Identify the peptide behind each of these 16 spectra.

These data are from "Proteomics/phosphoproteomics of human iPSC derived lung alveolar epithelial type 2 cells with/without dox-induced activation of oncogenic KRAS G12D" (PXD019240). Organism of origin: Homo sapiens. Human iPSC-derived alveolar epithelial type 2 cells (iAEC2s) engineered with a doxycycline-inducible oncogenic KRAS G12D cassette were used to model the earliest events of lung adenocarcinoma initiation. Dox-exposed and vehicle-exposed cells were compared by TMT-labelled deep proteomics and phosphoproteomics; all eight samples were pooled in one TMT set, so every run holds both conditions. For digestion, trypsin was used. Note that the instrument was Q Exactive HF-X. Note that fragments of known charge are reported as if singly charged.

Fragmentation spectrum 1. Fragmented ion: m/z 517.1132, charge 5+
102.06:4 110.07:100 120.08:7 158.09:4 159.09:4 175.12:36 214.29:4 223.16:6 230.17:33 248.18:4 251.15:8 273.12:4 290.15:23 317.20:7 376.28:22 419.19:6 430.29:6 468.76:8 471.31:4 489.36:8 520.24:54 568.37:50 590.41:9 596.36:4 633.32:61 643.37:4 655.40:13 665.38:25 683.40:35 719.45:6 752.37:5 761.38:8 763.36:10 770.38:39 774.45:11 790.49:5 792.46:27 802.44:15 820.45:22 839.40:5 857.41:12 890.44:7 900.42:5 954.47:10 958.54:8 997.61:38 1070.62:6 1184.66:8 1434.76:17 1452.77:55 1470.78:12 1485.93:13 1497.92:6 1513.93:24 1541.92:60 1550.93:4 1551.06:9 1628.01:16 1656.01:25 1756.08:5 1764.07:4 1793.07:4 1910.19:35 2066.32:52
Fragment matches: {"imm. E": 102.06, "imm. H": 110.07, "cleaved tag": 230.17, "y1": 376.28, "y2": 489.36, "y3": 590.41, "b3": 643.37, "y4": 719.45, "y5": 790.49, "b7": 1070.62, "b8": 1184.66, "a9": 1513.93, "b9": 1541.92}
First choice: (tmt)-RQEVSQLNK(tmt)IHAETLK(tmt)
Match confidence: almost certain
Modified residues: a TMT 6/10/11-plex tag on the N-terminus, a TMT 6/10/11-plex tag on K9 and a TMT 6/10/11-plex tag on K16 | Theoretical neutral mass: 2580.5320 Da | Precursor error: -0.9 ppm | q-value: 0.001 | Residues whose order the peaks leave open: R1-E3, V4-L7, I10-H11

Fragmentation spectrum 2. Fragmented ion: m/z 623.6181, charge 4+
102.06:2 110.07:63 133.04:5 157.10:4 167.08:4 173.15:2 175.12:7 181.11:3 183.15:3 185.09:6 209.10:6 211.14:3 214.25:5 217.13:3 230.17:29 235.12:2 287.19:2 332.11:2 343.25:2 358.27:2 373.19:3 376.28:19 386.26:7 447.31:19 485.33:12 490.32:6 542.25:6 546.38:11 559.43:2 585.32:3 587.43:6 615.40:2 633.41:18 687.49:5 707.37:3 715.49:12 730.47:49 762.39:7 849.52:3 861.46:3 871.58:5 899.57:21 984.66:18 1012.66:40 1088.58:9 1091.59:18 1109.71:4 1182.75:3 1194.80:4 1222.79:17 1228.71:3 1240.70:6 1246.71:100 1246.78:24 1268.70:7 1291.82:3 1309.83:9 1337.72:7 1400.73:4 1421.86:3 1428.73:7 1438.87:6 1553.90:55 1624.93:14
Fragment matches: {"imm. E": 102.06, "imm. H": 110.07, "int PS-CO": 157.10, "int PS-H2O": 167.08, "int AH-CO": 181.11, "int LP-CO": 183.15, "int PS": 185.09, "int AH": 209.10, "int LP": 211.14, "cleaved tag": 230.17, "int HP": 235.12, "int SED": 332.11, "y1-H2O": 358.27, "y1": 376.28, "y2": 447.31, "int PLSED": 542.25, "y3": 546.38, "a1": 559.43, "b1": 587.43, "y4-H2O": 615.40, "y4": 633.41, "a2": 687.49, "b2": 715.49, "y5": 730.47, "y6-H2O": 849.52, "a4": 871.58, "b4": 899.57, "a5": 984.66, "b5": 1012.66, "b6": 1109.71, "a7": 1194.80, "b7": 1222.79, "b8-H2O": 1291.82, "b8": 1309.83, "b9": 1438.87, "b10": 1553.90, "b11": 1624.93}
First choice: (tmt)-K(tmt)QPSLPLSEDAHPSVAK(tmt)
Match confidence: almost certain
Modified residues: a TMT 6/10/11-plex tag on the N-terminus, a TMT 6/10/11-plex tag on K1 and a TMT 6/10/11-plex tag on K17 | Theoretical neutral mass: 2490.4415 Da | Precursor error: +0.7 ppm | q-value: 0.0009 | Residues whose order the peaks leave open: P3-S4

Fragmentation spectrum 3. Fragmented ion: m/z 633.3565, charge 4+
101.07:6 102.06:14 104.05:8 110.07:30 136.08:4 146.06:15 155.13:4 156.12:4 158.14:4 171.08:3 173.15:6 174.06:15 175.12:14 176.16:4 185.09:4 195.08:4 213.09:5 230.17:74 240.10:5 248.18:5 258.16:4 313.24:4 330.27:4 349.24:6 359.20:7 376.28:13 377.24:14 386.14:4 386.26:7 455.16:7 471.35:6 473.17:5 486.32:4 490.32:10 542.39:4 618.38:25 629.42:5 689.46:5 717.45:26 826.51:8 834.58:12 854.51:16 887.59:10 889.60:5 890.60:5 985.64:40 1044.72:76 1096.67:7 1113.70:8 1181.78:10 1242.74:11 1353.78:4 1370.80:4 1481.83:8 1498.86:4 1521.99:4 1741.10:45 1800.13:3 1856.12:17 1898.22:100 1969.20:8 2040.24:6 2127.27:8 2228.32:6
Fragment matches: {"imm. Q": 101.07, "imm. E": 102.06, "imm. M": 104.05, "a1": 146.06, "b1": 174.06, "y1": 175.12, "cleaved tag": 230.17, "b3-H2O": 386.14, "b4-H2O": 473.17, "int ALK(tmt)": 542.39, "int SALK(tmt)": 629.42, "y7": 985.64, "y8-NH3": 1096.67, "y8": 1113.70, "y9": 1242.74, "y10-NH3": 1353.78, "y10": 1370.80, "y11-NH3": 1481.83, "y11": 1498.86, "y12": 1856.12, "y13": 1969.20, "y14": 2040.24, "y15": 2127.27, "y16": 2228.32}
First choice: (ac)-METSALK(tmt)QQEQPAATK(tmt)IR
Match confidence: almost certain
Modified residues: acetylation on the N-terminus, a TMT 6/10/11-plex tag on K7 and a TMT 6/10/11-plex tag on K16 | Theoretical neutral mass: 2529.3991 Da | Precursor error: -0.9 ppm | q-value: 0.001 | Residues whose order the peaks leave open: P12-I17

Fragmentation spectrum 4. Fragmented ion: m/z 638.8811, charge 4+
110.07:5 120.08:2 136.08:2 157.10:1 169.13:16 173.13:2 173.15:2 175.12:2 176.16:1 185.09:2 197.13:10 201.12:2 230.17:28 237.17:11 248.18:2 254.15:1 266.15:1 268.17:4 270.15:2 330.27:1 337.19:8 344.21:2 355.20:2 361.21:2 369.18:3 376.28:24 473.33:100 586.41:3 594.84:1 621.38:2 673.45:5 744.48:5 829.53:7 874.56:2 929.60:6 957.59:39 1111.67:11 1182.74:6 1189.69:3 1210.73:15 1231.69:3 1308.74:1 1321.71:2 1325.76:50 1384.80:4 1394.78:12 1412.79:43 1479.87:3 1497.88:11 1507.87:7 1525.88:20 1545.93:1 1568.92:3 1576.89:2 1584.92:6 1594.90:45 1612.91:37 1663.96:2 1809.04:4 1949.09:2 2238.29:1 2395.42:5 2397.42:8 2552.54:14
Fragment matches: {"int GV": 157.10, "int PV-CO": 169.13, "int SL-CO": 173.13, "int SP": 185.09, "int PV": 197.13, "int SL": 201.12, "cleaved tag": 230.17, "y2(2+)": 237.17, "int PGV": 254.15, "int PVA": 268.17, "b1": 344.21, "int SPVA": 355.20, "int PGVD": 369.18, "y1": 376.28, "y2": 473.33, "y3": 586.41, "y4": 673.45, "y5": 744.48, "b3": 829.53, "a4": 929.60, "b4": 957.59, "b6": 1111.67, "a7": 1182.74, "b7": 1210.73, "b8-NH3": 1308.74, "b8": 1325.76, "a9": 1384.80, "b9-H2O": 1394.78, "b9": 1412.79, "a10": 1497.88, "b10-H2O": 1507.87, "b10": 1525.88, "a11": 1584.92, "b11-H2O": 1594.90, "b11": 1612.91, "b13": 1809.04, "b15-H2O": 1949.09}
First choice: (tmt)-NQK(tmt)QPGVDSLSPVASLPK(tmt)
Match confidence: almost certain
Modified residues: a TMT 6/10/11-plex tag on the N-terminus, a TMT 6/10/11-plex tag on K3 and a TMT 6/10/11-plex tag on K18 | Theoretical neutral mass: 2551.4942 Da | Precursor error: +0.4 ppm | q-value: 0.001 | Residues whose order the peaks leave open: Q2-K3, P5-G6, P12-V13

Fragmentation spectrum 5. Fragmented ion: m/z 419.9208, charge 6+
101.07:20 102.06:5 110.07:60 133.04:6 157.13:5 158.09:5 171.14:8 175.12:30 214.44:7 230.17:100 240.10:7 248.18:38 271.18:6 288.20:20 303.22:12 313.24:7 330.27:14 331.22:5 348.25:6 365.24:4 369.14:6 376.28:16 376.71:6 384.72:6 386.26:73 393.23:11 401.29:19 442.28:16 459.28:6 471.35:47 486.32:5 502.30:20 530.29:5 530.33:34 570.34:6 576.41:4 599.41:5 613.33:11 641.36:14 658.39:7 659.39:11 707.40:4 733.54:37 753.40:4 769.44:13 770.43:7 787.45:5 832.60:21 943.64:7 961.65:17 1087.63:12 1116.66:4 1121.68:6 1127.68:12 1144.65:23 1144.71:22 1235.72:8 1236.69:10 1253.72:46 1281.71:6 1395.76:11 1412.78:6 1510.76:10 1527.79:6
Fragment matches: {"imm. Q": 101.07, "imm. H": 110.07, "y1-NH3": 158.09, "y1": 175.12, "cleaved tag": 230.17, "a1": 303.22, "b1": 331.22, "y4": 442.28, "b2": 459.28, "y5": 570.34, "y6": 707.40}
First choice: (tmt)-TQATLK(tmt)PK(tmt)DHHQPLGR
Match confidence: highly likely
Modified residues: a TMT 6/10/11-plex tag on the N-terminus, a TMT 6/10/11-plex tag on K6 and a TMT 6/10/11-plex tag on K8 | Theoretical neutral mass: 2513.4799 Da | Precursor error: +0.5 ppm | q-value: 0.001 | Residues whose order the peaks leave open: A3-H10, P13-G15

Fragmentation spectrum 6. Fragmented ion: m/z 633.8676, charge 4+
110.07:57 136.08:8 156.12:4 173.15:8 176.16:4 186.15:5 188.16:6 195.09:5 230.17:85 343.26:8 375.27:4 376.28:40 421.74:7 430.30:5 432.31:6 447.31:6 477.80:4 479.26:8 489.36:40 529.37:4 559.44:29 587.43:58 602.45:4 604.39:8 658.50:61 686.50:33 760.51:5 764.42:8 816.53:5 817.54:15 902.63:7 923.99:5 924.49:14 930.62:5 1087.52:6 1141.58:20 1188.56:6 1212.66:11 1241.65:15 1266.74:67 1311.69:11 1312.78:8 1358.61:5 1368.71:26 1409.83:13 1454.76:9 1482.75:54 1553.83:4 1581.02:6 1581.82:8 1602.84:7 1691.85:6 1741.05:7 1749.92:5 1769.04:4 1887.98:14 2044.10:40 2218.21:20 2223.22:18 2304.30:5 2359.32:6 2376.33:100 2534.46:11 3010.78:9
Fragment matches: {"imm. Y": 136.08, "cleaved tag": 230.17, "y1": 376.28, "y2": 489.36, "a1": 559.44, "b1": 587.43, "y3": 604.39, "a2": 658.50, "b2": 686.50, "y4": 764.42, "a4": 902.63, "y11(2+)": 923.99, "b4": 930.62, "y6": 1087.52, "y7": 1188.56, "y9": 1602.84, "a9": 1741.05, "y10": 1749.92, "b9": 1769.04, "b11": 2044.10}
First choice: (tmt)-K(tmt)VPFGK(tmt)TYC(cam)C(cam)DLK(tmt)
Match confidence: almost certain
Modified residues: a TMT 6/10/11-plex tag on the N-terminus, a TMT 6/10/11-plex tag on K1, a TMT 6/10/11-plex tag on K6, carbamidomethylation on C9, carbamidomethylation on C10 and a TMT 6/10/11-plex tag on K13 | Theoretical neutral mass: 2531.4415 Da | Precursor error: -0.1 ppm | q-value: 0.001 | Residues whose order the peaks leave open: G5-K6, Y8-C9

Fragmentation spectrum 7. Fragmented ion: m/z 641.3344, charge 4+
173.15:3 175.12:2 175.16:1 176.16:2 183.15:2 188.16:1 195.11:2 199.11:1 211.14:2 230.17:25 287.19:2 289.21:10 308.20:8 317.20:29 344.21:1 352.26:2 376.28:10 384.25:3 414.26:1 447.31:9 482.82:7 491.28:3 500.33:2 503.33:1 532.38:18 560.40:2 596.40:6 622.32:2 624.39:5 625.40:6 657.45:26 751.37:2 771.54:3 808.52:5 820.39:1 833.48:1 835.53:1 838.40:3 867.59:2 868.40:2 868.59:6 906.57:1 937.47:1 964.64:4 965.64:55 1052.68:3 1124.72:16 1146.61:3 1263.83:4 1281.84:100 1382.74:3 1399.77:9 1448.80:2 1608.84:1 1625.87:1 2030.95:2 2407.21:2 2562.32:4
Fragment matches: {"y1": 175.12, "cleaved tag": 230.17, "b1": 344.21, "b2": 491.28, "y2": 532.38, "b3": 622.32, "b4": 751.37, "b5-H2O": 820.39, "y4": 833.48, "b5": 838.40, "b6": 937.47, "y7": 1146.61, "y9-NH3": 1382.74, "y9": 1399.77, "y11-NH3": 1608.84, "y11": 1625.87, "b15": 2030.95, "p": 2562.32}
First choice: (tmt)-NFMESVPEPRPSEWDK(tmt)R
Match confidence: highly likely
Modified residues: a TMT 6/10/11-plex tag on the N-terminus and a TMT 6/10/11-plex tag on K16 | Theoretical neutral mass: 2561.3102 Da | Precursor error: -0.7 ppm | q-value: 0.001 | Residues whose order the peaks leave open: P7-E8, P9-R10, P11-E13, W14-D15

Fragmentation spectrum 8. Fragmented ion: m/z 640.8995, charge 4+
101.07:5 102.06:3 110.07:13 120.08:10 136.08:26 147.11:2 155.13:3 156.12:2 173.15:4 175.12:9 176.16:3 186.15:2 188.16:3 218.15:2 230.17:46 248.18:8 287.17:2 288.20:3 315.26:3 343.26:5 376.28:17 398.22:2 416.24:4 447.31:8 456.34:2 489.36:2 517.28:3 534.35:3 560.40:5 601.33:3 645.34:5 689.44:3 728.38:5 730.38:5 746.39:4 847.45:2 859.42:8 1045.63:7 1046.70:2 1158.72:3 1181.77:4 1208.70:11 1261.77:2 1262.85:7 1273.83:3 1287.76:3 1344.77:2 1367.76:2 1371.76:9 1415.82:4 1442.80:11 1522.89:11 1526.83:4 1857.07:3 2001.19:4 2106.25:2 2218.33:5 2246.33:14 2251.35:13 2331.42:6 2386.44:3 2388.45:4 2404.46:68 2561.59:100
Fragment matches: {"imm. E": 102.06, "cleaved tag": 230.17, "a1": 315.26, "b1": 343.26, "y1": 376.28, "y2": 447.31, "b2": 456.34, "y3": 560.40, "y4": 689.44, "y5": 1046.70, "b6": 1158.72, "y8": 1273.83, "b7": 1287.76, "b9": 1415.82, "b12": 2001.19, "y14": 2218.33}
First choice: (tmt)-LLSK(tmt)EEEAGVK(tmt)ELAK(tmt)
Match confidence: highly likely
Modified residues: a TMT 6/10/11-plex tag on the N-terminus, a TMT 6/10/11-plex tag on K4, a TMT 6/10/11-plex tag on K11 and a TMT 6/10/11-plex tag on K15 | Theoretical neutral mass: 2559.5659 Da | Precursor error: +1.2 ppm | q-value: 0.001 | Residues whose order the peaks leave open: S3-E6, A8-G9

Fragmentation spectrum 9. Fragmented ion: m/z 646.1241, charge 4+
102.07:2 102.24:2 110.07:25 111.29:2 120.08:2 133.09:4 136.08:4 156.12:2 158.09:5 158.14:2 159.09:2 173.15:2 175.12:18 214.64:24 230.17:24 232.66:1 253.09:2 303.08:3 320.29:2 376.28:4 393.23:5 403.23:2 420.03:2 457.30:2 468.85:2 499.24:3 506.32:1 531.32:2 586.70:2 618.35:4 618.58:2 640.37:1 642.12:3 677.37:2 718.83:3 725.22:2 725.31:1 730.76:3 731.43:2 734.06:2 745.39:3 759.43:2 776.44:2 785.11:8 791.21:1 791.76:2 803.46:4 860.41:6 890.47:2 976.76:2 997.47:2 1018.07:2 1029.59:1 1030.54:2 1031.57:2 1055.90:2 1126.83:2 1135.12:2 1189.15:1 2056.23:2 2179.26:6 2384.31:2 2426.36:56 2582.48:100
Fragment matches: {"imm. Y": 136.08, "y1-NH3": 158.09, "y1": 175.12, "cleaved tag": 230.17, "b1": 393.23, "y3": 403.23, "b2": 506.32, "b5-NH3": 759.43, "y14-H2O(2+)": 1029.59, "b13": 2179.26}
First choice: (tmt)-YIQAAC(cam)K(tmt)TGQIK(tmt)EVER
Match confidence: highly likely
Modified residues: a TMT 6/10/11-plex tag on the N-terminus, carbamidomethylation on C6, a TMT 6/10/11-plex tag on K7 and a TMT 6/10/11-plex tag on K12 | Theoretical neutral mass: 2580.4666 Da | Precursor error: +0.3 ppm | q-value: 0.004 | Residues whose order the peaks leave open: Q3-E13, V14-E15

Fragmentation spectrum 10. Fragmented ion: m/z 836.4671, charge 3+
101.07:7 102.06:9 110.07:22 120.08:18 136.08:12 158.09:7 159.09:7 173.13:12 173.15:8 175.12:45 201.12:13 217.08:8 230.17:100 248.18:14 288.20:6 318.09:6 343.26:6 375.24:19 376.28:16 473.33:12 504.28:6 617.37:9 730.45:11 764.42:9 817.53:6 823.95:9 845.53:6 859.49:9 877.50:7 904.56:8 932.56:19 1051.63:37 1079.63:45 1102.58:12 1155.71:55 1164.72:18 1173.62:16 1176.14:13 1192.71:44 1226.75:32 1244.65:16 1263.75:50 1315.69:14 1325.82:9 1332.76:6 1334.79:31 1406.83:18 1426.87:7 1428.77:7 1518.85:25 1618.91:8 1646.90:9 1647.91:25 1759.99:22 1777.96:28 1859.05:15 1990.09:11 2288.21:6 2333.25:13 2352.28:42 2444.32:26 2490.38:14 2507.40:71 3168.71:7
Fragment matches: {"imm. E": 102.06, "imm. F": 120.08, "y1-NH3": 158.09, "y1": 175.12, "cleaved tag": 230.17, "y2": 288.20, "y3": 375.24, "y4": 504.28, "y5": 617.37, "y6": 730.45, "a4": 817.53, "b4": 845.53, "y7": 859.49, "a5": 904.56, "b5": 932.56, "a6": 1051.63, "b6": 1079.63, "y9": 1102.58, "a7": 1164.72, "y10": 1173.62, "b7": 1192.71, "y11": 1244.65, "b8": 1263.75, "y12": 1315.69, "b9": 1334.79, "y13": 1428.77, "b13": 1777.96, "p": 2507.40}
First choice: (tmt)-GSNK(tmt)SFLAAANEEILESIR
Match confidence: almost certain
Modified residues: a TMT 6/10/11-plex tag on the N-terminus and a TMT 6/10/11-plex tag on K4 | Theoretical neutral mass: 2506.3797 Da | Precursor error: -0.1 ppm | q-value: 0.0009 | Residues whose order the peaks leave open: G1-K4, N11-E12

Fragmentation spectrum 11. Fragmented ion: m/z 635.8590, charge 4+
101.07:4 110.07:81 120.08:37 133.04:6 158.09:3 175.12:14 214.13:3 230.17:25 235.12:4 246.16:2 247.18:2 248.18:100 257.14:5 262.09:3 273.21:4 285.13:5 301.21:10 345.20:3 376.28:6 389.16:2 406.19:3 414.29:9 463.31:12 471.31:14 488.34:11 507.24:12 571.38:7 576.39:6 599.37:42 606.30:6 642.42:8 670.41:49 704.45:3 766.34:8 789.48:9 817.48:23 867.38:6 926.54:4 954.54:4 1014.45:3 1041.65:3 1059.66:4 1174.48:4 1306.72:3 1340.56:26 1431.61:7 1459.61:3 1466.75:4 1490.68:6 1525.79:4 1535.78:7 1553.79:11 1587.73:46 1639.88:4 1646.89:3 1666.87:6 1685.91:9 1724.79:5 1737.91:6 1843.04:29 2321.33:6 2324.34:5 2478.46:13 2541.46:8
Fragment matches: {"imm. Q": 101.07, "imm. C(cam)": 133.04, "cleaved tag": 230.17, "y1": 376.28, "y2": 463.31, "y3": 576.39, "y4": 704.45, "b7-H2O": 1041.65, "b7": 1059.66, "b9": 1306.72, "b10": 1466.75, "a11": 1525.79, "b11-H2O": 1535.78, "b11": 1553.79, "b12": 1666.87, "b13": 1737.91}
First choice: (tmt)-GGVGK(tmt)TTC(cam)SC(cam)SLAVQLSK(tmt)
Match confidence: highly likely
Modified residues: a TMT 6/10/11-plex tag on the N-terminus, a TMT 6/10/11-plex tag on K5, carbamidomethylation on C8, carbamidomethylation on C10 and a TMT 6/10/11-plex tag on K18 | Theoretical neutral mass: 2539.4071 Da | Precursor error: -0.1 ppm | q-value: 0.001 | Residues whose order the peaks leave open: G1-T7, C8-S9

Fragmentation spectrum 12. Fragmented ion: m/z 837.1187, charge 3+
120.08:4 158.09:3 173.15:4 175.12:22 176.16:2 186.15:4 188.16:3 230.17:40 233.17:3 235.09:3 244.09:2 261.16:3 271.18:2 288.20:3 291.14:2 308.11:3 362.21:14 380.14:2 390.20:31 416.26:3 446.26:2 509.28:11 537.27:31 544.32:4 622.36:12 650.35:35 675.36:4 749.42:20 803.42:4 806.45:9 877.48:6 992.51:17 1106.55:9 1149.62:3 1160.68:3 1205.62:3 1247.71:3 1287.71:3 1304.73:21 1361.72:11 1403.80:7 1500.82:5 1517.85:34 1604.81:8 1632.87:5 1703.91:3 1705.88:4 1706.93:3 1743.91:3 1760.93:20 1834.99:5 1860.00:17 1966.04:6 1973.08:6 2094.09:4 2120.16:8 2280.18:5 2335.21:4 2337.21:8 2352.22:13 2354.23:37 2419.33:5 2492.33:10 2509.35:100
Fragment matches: {"imm. F": 120.08, "y1-NH3": 158.09, "y1": 175.12, "cleaved tag": 230.17, "int FI-CO": 233.17, "int GAD": 244.09, "int FI": 261.16, "y2-NH3": 271.18, "y2": 288.20, "a1": 362.21, "b1": 390.20, "y3": 416.26, "a2": 509.28, "b2": 537.27, "y4": 544.32, "a3": 622.36, "b3": 650.35, "y5": 675.36, "b4": 749.42, "y6": 803.42, "b5": 806.45, "b6": 877.48, "b7": 992.51, "b8": 1106.55, "y7": 1160.68, "b9": 1205.62, "y8": 1247.71, "y9-NH3": 1287.71, "y9": 1304.73, "y10": 1403.80, "y11-NH3": 1500.82, "y11": 1517.85, "y12": 1632.87, "y13": 1703.91, "b12": 1706.93, "y14-NH3": 1743.91, "y14": 1760.93, "b13": 1834.99, "y15": 1860.00, "b14": 1966.04, "y16": 1973.08, "b15": 2094.09, "y17": 2120.16, "p": 2509.35}
First choice: (tmt)-C(cam)FIVGADNVGSK(tmt)QMQQIR
Match confidence: almost certain
Modified residues: a TMT 6/10/11-plex tag on the N-terminus, carbamidomethylation on C1 and a TMT 6/10/11-plex tag on K12 | Theoretical neutral mass: 2508.3347 Da | Precursor error: -0.2 ppm | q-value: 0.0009 | Residues whose order the peaks leave open: none

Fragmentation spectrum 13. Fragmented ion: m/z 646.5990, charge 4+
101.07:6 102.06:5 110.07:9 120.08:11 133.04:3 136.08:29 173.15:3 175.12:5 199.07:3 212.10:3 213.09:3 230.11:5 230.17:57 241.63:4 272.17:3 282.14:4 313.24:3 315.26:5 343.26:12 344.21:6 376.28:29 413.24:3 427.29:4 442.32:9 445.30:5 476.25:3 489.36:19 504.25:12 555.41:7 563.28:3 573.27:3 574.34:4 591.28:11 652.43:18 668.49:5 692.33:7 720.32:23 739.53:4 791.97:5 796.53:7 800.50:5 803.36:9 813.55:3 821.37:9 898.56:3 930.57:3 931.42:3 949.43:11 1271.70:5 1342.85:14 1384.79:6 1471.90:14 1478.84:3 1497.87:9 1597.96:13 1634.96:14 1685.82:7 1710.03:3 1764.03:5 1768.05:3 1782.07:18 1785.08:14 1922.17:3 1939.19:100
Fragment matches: {"imm. Q": 101.07, "imm. E": 102.06, "imm. F": 120.08, "imm. C(cam)": 133.04, "imm. Y": 136.08, "cleaved tag": 230.17, "b1": 344.21, "y1": 376.28, "a2": 476.25, "y2": 489.36, "b2": 504.25, "a3": 563.28, "b3-H2O": 573.27, "int ESK(tmt)": 574.34, "b3": 591.28, "y3": 652.43, "a4": 692.33, "b4": 720.32, "b5-H2O": 803.36, "b5": 821.37, "y5": 898.56, "b6-H2O": 931.42, "b6": 949.43, "y7": 1342.85, "y8": 1471.90, "y9": 1634.96, "b10": 1685.82}
First choice: (tmt)-NC(cam)SETQYESK(tmt)VFYLK(tmt)
Match confidence: almost certain
Modified residues: a TMT 6/10/11-plex tag on the N-terminus, carbamidomethylation on C2, a TMT 6/10/11-plex tag on K10 and a TMT 6/10/11-plex tag on K15 | Theoretical neutral mass: 2582.3659 Da | Precursor error: +0.4 ppm | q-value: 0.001 | Residues whose order the peaks leave open: S9-K10, V11-F12

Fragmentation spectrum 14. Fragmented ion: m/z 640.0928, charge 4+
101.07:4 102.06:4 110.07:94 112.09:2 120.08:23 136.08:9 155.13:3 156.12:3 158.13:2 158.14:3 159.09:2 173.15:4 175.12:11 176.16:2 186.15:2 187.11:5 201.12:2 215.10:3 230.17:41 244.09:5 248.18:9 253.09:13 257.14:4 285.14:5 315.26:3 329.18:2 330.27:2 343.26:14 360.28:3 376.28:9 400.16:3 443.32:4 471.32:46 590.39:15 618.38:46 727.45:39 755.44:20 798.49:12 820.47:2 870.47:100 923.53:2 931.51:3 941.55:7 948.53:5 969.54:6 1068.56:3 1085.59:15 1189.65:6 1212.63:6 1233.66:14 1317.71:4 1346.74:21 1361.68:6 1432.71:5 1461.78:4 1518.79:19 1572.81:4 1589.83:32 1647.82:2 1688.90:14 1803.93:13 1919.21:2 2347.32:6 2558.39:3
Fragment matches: {"imm. Q": 101.07, "imm. H": 110.07, "imm. R-NH3": 112.09, "imm. F": 120.08, "y1": 175.12, "int DV-CO": 187.11, "int DV": 215.10, "cleaved tag": 230.17, "int AGD": 244.09, "int HD": 253.09, "int FH-CO": 257.14, "int FH": 285.14, "a1": 315.26, "b1": 343.26, "int FHD": 400.16, "a2": 443.32, "b2": 471.32, "a3": 590.39, "b3": 618.38, "a4": 727.45, "b4": 755.44, "y4": 820.47, "b5": 870.47, "y5-NH3": 931.51, "a6": 941.55, "y5": 948.53, "b6": 969.54, "y6-NH3": 1068.56, "y6": 1085.59, "b9": 1212.63}
First choice: (tmt)-LQFHDVAGDIFHQQC(cam)K(tmt)R
Match confidence: almost certain
Modified residues: a TMT 6/10/11-plex tag on the N-terminus, carbamidomethylation on C15 and a TMT 6/10/11-plex tag on K16 | Theoretical neutral mass: 2556.3425 Da | Precursor error: -0.2 ppm | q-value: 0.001 | Residues whose order the peaks leave open: A7-D9, I10-F11, Q14-K16

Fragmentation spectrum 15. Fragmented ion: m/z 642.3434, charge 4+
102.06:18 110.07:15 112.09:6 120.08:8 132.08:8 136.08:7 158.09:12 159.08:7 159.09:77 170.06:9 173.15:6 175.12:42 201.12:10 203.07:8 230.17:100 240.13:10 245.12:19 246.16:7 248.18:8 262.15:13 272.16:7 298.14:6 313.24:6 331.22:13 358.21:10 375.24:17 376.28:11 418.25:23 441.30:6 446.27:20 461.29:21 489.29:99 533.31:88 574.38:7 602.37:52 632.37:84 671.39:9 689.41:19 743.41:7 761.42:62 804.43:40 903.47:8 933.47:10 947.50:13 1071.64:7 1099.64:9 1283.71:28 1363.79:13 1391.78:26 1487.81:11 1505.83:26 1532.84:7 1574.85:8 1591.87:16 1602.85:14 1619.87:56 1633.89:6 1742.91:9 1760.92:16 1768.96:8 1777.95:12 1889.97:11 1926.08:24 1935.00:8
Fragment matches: {"imm. E": 102.06, "imm. R-NH3": 112.09, "y1-NH3": 158.09, "int SA": 159.08, "imm. W": 159.09, "y1": 175.12, "int LS": 201.12, "int SD": 203.07, "cleaved tag": 230.17, "y2-NH3": 245.12, "y2": 262.15, "int SAL": 272.16, "b1": 331.22, "y3-NH3": 358.21, "y3": 375.24, "b2": 418.25, "y4": 446.27, "a3": 461.29, "b3": 489.29, "y5": 533.31, "a4": 574.38, "b4": 602.37, "y6": 632.37, "b5-H2O": 671.39, "b5": 689.41, "y7-H2O": 743.41, "y7": 761.42, "b6": 804.43, "b12(2+)": 903.47, "b7": 933.47, "y8": 947.50, "a9": 1363.79, "b9": 1391.78, "b10-H2O": 1487.81, "b10": 1505.83, "y11": 1532.84, "a11": 1591.87, "b11-NH3": 1602.85, "b11": 1619.87, "y12": 1633.89, "b13": 1935.00}
First choice: (tmt)-TSALSDETK(tmt)NNWEVSALSR
Match confidence: almost certain
Modified residues: a TMT 6/10/11-plex tag on the N-terminus and a TMT 6/10/11-plex tag on K9 | Theoretical neutral mass: 2565.3440 Da | Precursor error: +0.2 ppm | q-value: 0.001 | Residues whose order the peaks leave open: none

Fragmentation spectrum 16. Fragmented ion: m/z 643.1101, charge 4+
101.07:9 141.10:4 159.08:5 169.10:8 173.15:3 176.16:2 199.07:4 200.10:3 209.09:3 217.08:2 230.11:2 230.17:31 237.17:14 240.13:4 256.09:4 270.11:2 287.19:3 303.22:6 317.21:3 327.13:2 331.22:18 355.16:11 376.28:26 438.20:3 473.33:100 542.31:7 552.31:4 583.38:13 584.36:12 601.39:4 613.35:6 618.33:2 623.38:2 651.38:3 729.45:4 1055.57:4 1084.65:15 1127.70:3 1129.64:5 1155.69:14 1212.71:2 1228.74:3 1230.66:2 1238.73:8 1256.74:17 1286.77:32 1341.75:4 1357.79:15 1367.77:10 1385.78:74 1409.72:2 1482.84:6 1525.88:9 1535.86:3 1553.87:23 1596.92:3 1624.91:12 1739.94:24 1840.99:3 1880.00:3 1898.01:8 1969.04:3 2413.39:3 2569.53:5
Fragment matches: {"imm. Q": 101.07, "int PA-CO": 141.10, "int TG": 159.08, "int PA": 169.10, "int DT-H2O": 199.07, "int AQ": 200.10, "int DT": 217.08, "int TGA": 230.11, "cleaved tag": 230.17, "y2(2+)": 237.17, "int PAA": 240.13, "a1": 303.22, "b1": 331.22, "int PAAD": 355.16, "y1": 376.28, "y2": 473.33, "b3": 542.31, "y3-H2O": 583.38, "y3-NH3": 584.36, "y3": 601.39, "b4": 613.35, "y5": 729.45, "b7": 1084.65, "a8": 1127.70, "b8": 1155.69, "a9": 1228.74, "b9-H2O": 1238.73, "b9": 1256.74, "a10": 1357.79, "b10-H2O": 1367.77, "b10": 1385.78, "b11": 1482.84, "a12": 1525.88, "b12-H2O": 1535.86, "b12": 1553.87, "a13": 1596.92, "b13": 1624.91, "b14": 1739.94, "b15": 1840.99, "b16-H2O": 1880.00, "b16": 1898.01, "b17": 1969.04}
First choice: (tmt)-TPNAGGK(tmt)ATEPAADTGAQPK(tmt)
Match confidence: almost certain
Modified residues: a TMT 6/10/11-plex tag on the N-terminus, a TMT 6/10/11-plex tag on K7 and a TMT 6/10/11-plex tag on K20 | Theoretical neutral mass: 2568.4116 Da | Precursor error: -0.1 ppm | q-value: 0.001 | Residues whose order the peaks leave open: P2-N3, G5-K7